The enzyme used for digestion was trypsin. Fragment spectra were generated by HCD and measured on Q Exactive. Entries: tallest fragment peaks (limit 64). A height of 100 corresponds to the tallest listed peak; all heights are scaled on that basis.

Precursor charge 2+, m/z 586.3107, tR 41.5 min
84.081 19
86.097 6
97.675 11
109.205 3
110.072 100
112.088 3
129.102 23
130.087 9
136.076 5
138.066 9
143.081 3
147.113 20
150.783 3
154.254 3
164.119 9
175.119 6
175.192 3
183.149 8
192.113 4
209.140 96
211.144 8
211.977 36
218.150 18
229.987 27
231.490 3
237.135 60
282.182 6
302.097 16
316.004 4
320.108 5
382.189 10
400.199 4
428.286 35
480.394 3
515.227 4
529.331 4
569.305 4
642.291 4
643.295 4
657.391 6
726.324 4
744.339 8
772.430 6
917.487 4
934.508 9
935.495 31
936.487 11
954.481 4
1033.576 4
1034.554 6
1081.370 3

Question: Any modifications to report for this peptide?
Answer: Yes. Modification entry: deamidation on N4.

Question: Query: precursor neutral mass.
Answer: That works out to 1170.607 Da: (m/z − 1.00728) × 2.

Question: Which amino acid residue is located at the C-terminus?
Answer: The residue is lysine (K).

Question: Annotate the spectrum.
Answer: 147.113 -> y(1), 218.150 -> y(2), 428.286 -> y(4), 529.331 -> y(5), 657.391 -> y(6), 772.430 -> y(7), 935.495 -> y(8), 1034.554 -> y(9), 237.135 -> b(2), 400.199 -> b(3), 515.227 -> b(4), 643.295 -> b(5), 744.339 -> b(6), 954.481 -> b(8), 129.102 -> y(1)-H2O, 130.087 -> y(1)-NH3, 917.487 -> y(8)-H2O, 382.189 -> b(3)-H2O, 726.324 -> b(6)-H2O, 209.140 -> a(2), 183.149 -> internal-PL-CO, 211.144 -> internal-PL, 282.182 -> internal-PLA, 84.081 -> Imm-K-NH3, 86.097 -> Imm-L/I, 110.072 -> Imm-H, 136.076 -> Imm-Y

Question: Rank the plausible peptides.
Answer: HVYN[+0.9840]QTPLAK
Reliability: 0.99